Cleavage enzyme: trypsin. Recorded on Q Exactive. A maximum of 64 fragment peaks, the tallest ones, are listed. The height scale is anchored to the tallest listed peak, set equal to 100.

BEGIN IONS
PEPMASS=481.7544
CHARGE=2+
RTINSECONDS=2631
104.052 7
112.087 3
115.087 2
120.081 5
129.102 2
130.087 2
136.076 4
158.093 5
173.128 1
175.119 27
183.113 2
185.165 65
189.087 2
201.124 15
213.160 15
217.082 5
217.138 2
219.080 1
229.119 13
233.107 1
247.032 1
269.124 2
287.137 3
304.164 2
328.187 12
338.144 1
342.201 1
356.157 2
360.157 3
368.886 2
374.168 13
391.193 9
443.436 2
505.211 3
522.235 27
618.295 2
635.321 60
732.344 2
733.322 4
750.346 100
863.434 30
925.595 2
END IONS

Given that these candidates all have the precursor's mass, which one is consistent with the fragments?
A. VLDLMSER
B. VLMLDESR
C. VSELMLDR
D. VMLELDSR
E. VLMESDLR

VLDLMSER, labeled A. Match counts for b and y ions: 9 for A, 5 for B, 2 for C, 2 for D and 4 for E.

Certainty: 99%
Annotation: 104.052: immonium M, 112.087: immonium R-17, 158.093: y(1)-17, 175.119: y(1), 185.165: a(2), 189.087: internal SE-28, 201.124: internal LD-28, 213.160: b(2), 217.082: internal SE, 219.080: internal MS, 229.119: internal LD, 287.137: y(2)-17, 304.164: y(2), 328.187: b(3), 342.201: internal LDL, 360.157: internal DLM, 374.168: y(3)-17, 391.193: y(3), 505.211: y(4)-17, 522.235: y(4), 618.295: y(5)-17, 635.321: y(5), 733.322: y(6)-17, 750.346: y(6), 863.434: y(7)